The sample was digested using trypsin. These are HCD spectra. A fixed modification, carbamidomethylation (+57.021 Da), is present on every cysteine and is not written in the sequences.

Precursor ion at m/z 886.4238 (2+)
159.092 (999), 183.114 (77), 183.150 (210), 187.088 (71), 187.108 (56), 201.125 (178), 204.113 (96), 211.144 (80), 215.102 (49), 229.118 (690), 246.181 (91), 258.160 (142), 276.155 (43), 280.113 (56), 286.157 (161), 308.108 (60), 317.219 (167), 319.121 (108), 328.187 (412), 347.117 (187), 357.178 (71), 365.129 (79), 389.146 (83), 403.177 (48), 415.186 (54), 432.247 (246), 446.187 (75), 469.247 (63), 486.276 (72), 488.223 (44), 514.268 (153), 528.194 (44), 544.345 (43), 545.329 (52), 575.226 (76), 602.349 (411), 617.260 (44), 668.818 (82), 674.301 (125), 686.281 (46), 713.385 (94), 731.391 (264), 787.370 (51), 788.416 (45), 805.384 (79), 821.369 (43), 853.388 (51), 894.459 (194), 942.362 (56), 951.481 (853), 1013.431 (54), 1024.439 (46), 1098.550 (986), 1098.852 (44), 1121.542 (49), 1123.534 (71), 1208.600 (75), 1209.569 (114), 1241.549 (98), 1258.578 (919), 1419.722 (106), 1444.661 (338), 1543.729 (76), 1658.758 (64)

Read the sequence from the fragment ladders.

The precursor at m/z 886.4238 with charge 2+ has a neutral mass of 1770.833 Da.

Take water plus a proton (19.018) as the start and read the y series from the C-terminus:
y2 246.181: +227.163 = a gap consistent with K + V
y3 317.219: +71.038 = A
y4 432.247: +115.028 = D
y5 545.329: +113.082 = L/I
y6 602.349: +57.020 = G
y7 731.391: +129.042 = E
y8 894.459: +163.068 = Y
y9 951.481: +57.022 = G
y10 1098.550: +147.069 = F
y11 1258.578: +160.028 = C(+57.02)
y12 1444.661: +186.083 = W
y13 1543.729: +99.068 = V
y14 1658.758: +115.029 = D
MH+ exceeds the last y ion by 113.08, corresponding to L/I

The b series is read from the N-terminus and starts from a proton (1.007):
b2 229.118: +228.111 = a gap consistent with D + L/I, or E + V, or M + P
b3 328.187: +99.069 = V
b4 514.268: +186.081 = W
b5 674.301: +160.033 = C(+57.02)
b6 821.369: +147.068 = F

Result: LDVWCFGYEGLDA{227.163}, incomplete where a mass is shown. Read L as L or I.

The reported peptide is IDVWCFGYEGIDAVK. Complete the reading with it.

227.163: VK, 227.163 by calculation
The peptide's calculated mass is 1770.829 Da.

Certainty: near certain
Fragment matches:
m/z 159.092: imm. W
m/z 187.108: int. DV-CO
m/z 201.125: a2
m/z 215.102: int. DV
m/z 229.118: b2
m/z 246.181: y2
m/z 258.160: int. VW-CO
m/z 280.113: int. CF-CO
m/z 286.157: int. VW
m/z 308.108: int. CF
m/z 317.219: y3
m/z 319.121: int. WC-CO
m/z 328.187: b3
m/z 347.117: int. WC
m/z 357.178: int. GIDA
m/z 365.129: int. CFG
m/z 415.186: int. EGID
m/z 432.247: y4
m/z 446.187: int. VWC
m/z 486.276: a4
m/z 514.268: b4
m/z 528.194: int. CFGY
m/z 545.329: y5
m/z 602.349: y6
m/z 674.301: b5
m/z 713.385: y7-H2O
m/z 731.391: y7
m/z 821.369: b6
m/z 894.459: y8
m/z 951.481: y9
m/z 1098.550: y10
m/z 1241.549: y11-NH3
m/z 1258.578: y11
m/z 1444.661: y12
m/z 1543.729: y13
m/z 1658.758: y14